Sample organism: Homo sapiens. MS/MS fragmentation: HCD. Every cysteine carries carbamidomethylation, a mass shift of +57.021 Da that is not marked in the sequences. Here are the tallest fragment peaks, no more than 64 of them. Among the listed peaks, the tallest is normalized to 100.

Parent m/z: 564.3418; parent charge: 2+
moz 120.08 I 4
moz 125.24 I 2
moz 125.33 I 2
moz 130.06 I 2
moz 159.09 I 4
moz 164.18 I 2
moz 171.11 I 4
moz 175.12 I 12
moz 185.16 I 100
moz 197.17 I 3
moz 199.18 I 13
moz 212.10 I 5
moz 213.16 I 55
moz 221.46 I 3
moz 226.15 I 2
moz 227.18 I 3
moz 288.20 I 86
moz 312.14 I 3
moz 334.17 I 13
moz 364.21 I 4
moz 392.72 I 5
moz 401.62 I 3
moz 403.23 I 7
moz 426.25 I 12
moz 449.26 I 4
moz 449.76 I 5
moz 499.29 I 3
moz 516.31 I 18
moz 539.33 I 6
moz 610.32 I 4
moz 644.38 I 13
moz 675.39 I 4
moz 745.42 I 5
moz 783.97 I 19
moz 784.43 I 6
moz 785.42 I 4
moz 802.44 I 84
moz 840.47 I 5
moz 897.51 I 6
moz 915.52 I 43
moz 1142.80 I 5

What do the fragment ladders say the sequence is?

The precursor appears at m/z 564.3418 with charge 2+; its neutral mass is 1126.669 Da.

Reading from the C-terminal end, the y series starts at water plus a proton (19.018):
y1 175.12: +156.10 = R
y2 288.20: +113.08 = L/I
y3 403.23: +115.03 = D
y4 516.31: +113.08 = L/I
y5 644.38: +128.07 = Q
y6 745.42: +101.04 = T
y7 802.44: +57.02 = G
y8 915.52: +113.08 = L/I
Mass difference, last y ion to MH+: 212.16 = a gap, perhaps L/I + V

b ladder (N-terminus first), start = proton (1.007):
b2 213.16: +212.15 = a gap, perhaps L/I + V
b? 840.47: +627.31 = residues left unassigned
From the end of the b ladder to the whole peptide (MH+, less water): 269.20 = a gap, perhaps L/I + R

Putting the steps together: [212.15 Da]LGTQLDLR. This is not a full sequence. Any L could be I.

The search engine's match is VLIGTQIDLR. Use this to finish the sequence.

212.15 Da is VL, whose residues add up to 212.152.
The peptide's calculated mass is 1126.671 Da.

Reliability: near certain
Peak annotations: 175.12 y(1), 288.20 y(2), 403.23 y(3), 516.31 y(4), 644.38 y(5), 745.42 y(6), 802.44 y(7), 915.52 y(8), 213.16 b(2), 840.47 b(8), 364.21 y(6)-H2O^2+, 784.43 y(7)-H2O, 785.42 y(7)-NH3, 392.72 y(7)-H2O^2+, 897.51 y(8)-H2O, 449.26 y(8)-H2O^2+, 449.76 y(8)-NH3^2+, 185.16 a(2), 171.11 internal IG, 199.18 internal LI-CO, 227.18 internal LI